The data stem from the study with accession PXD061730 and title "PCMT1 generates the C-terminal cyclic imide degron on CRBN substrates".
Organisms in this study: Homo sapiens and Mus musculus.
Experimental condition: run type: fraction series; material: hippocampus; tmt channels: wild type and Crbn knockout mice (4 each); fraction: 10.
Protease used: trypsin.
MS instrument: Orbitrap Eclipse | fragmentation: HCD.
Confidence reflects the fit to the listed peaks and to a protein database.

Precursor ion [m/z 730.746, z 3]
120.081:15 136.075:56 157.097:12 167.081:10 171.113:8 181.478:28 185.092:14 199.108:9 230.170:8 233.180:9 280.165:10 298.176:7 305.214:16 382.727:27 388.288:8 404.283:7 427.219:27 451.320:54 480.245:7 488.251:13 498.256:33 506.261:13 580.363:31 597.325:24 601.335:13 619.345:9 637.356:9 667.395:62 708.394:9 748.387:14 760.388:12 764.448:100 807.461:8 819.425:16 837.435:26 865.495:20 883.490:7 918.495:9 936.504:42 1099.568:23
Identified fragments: 136.075 [imm(Y)] | 157.097 [int PS-CO] | 167.081 [int PS-H2O] | 171.113 [int AV] | 185.092 [int PS] | 199.108 [a2] | 280.165 [int LPS-H2O] | 298.176 [int LPS] | 305.214 [intact tag] | 382.727 [y4++] | 427.219 [int PSLE] | 451.320 [y1] | 498.256 [int PSLEA] | 506.261 [b5-H2O] | 580.363 [y2] | 597.325 [int PSLEAV] | 619.345 [b6-H2O] | 637.356 [b6] | 667.395 [y3] | 748.387 [b7-H2O] | 764.448 [y4] | 819.425 [b8-H2O] | 837.435 [b8] | 865.495 [y5] | 918.495 [b9-H2O] | 936.504 [b9] | 1099.568 [b10]
Proposed peptide: EPLPSLEAVYLITPSEK[+304.2071]
Estimated probability: 99%
Matched intensity: 83%
Bond coverage: 9 of 16
Protein: Syntaxin-binding protein 1 (STXBP1, P61764)
Position in protein: 66-82
Taxon: Homo sapiens
Stretches of unproven order: E1-L6, E7-A8